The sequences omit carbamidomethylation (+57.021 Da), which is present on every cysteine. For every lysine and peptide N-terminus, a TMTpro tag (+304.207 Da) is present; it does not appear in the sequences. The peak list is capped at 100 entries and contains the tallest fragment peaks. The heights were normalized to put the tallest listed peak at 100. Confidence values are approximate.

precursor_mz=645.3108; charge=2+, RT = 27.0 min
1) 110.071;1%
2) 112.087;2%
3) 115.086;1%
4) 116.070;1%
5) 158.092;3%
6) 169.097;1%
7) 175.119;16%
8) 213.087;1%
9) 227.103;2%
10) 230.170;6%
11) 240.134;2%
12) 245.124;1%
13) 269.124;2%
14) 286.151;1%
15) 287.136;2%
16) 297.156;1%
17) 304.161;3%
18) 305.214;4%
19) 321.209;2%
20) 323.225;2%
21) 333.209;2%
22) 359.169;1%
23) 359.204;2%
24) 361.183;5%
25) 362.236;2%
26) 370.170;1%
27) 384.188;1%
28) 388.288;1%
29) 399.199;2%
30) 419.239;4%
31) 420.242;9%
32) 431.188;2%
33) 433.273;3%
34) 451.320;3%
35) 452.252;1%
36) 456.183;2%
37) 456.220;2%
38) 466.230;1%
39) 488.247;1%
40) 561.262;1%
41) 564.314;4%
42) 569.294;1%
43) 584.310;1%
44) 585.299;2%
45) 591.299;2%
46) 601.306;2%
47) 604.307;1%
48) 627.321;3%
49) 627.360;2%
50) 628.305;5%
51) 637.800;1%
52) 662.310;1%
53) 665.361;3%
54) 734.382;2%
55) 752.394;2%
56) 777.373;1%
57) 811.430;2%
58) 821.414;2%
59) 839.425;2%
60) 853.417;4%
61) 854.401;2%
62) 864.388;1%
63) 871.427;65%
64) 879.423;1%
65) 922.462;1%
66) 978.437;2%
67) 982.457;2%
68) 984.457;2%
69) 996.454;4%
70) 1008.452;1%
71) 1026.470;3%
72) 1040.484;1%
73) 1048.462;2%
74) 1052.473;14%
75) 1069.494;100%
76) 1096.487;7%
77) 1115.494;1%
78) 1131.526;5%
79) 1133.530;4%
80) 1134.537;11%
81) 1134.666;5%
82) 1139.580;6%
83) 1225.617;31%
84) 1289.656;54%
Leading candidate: GAMTSSM[Oxidation]ER
ID confidence: 90%
Mods: oxidation on M7
Molecular formula: C44[13C]7H89N13[15N]2O19S2
Error: -0.4 ppm
Matched intensity: 13%
Bonds covered: 8 of 8
Taxon: Mus musculus
Fragment matches: imm R-NH3 = 112.087 | y1-NH3 = 158.092 | y1 = 175.119 | y2-H2O = 286.151 | y2-NH3 = 287.136 | y2 = 304.161 | intact tag = 305.214 | b1 = 362.236 | b2 = 433.273 | y8-NH3++ = 456.183 | y5-CH4SO = 561.262 | b3 = 564.314 | y6-CH4SO = 662.310 | b4 = 665.361 | b5-H2O = 734.382 | b5 = 752.394 | a6 = 811.430 | b6-H2O = 821.414 | b6 = 839.425 | y8-CH4SO = 864.388 | b7-CH4SO = 922.462 | b8 = 1115.494

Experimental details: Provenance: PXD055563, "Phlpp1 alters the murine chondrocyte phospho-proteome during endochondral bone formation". Sample origin: Mus musculus. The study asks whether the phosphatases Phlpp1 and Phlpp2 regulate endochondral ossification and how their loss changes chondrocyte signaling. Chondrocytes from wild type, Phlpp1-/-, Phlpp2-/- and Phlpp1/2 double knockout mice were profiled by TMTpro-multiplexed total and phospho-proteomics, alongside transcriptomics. Conditions of this sample: material: chondrocytes; extract: total protein (unenriched); fraction: 07. The digesting enzyme was trypsin. Data acquired on Orbitrap Fusion Lumos.